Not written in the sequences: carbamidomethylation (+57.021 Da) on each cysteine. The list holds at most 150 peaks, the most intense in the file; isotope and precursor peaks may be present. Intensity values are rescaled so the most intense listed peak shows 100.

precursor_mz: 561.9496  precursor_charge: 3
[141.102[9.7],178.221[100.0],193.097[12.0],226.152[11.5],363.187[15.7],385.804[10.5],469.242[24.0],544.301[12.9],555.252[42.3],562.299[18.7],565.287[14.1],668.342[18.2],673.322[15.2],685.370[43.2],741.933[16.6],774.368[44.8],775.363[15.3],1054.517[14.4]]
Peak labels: 363.187 (y3 +TDK); 673.322 (y5 +YF); 774.368 (y6 +T); 565.287 (y8(2+) +LK(+114.04)); 555.252 (b5); 668.342 (b6 +L)
Potential peptides: {"RPDADLK(+114.04)TYFTDK": "90%"}
Modified residues: a diglycine remnant of ubiquitin on K7
Chemical formula: C74H114N20O25
Mass error: +0.3 ppm
Intensity explained: 34%
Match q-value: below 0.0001
Protein match: Calnexin (CANX, P27824)
Protein's organism: Homo sapiens
Precursor neutral mass: 1682.827 Da
Order not shown by the fragments: R1-D5, Y9-F10, T11-K13

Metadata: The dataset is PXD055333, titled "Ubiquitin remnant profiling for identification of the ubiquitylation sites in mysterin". Organism(s): Homo sapiens. Sample details: strain: HEK293T; material: cells; extract: K-ε-GG ubiquitin remnant peptide enrichment. Proteolytic enzyme: trypsin. Note that the data were acquired on Orbitrap Fusion Lumos with HCD fragmentation.